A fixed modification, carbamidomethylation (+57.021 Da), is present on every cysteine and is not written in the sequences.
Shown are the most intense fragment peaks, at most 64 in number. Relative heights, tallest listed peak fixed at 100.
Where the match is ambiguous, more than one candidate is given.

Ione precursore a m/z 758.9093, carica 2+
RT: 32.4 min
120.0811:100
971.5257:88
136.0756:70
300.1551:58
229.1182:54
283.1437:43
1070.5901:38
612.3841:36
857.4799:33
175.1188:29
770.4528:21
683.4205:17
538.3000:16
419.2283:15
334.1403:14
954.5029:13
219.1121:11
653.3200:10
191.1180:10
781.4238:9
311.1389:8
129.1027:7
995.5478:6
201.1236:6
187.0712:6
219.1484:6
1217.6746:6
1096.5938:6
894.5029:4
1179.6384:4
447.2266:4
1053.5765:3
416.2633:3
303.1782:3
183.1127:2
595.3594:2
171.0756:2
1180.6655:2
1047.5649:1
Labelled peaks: 175.1188 -> y1; 303.1782 -> y2; 416.2633 -> y3; 612.3841 -> y5; 683.4205 -> y6; 770.4528 -> y7; 857.4799 -> y8; 971.5257 -> y9; 1070.5901 -> y10; 1217.6746 -> y11; 229.1182 -> b2; 300.1551 -> b3; 447.2266 -> b4; 595.3594 -> y5-NH3; 954.5029 -> y9-NH3; 1053.5765 -> y10-NH3; 201.1236 -> a2; 419.2283 -> a4; 187.0712 -> int(DA); 191.1180 -> int(AF-CO); 219.1121 -> int(AF); 334.1403 -> int(DAF); 120.0811 -> F immonium
Rank 1: LDAFVNSSAPVLQR
Match probability: 99%
Modifications: none
Molecular formula: C67H109N19O21
Monoisotopic mass: 1515.8045 Da
Bond coverage: 11 of 13
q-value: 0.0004
Protein's organism: Leishmania mexicana
Residues the ladder does not order: L1-D2, P10-V11
Likely co-fragmented peptide: FYSTESGEEM(+15.99)TTLKDYVTR [z=3] - 311.1389 -> b2; 538.3000 -> y4; 781.4238 -> y6; 894.5029 -> y7; 995.5478 -> y8; 1096.5938 -> y9

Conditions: The sample was obtained from Leishmania mexicana MHOM/GT/2001/U1103. Proteins were digested with trypsin. What were the spectra measured on? Q Exactive.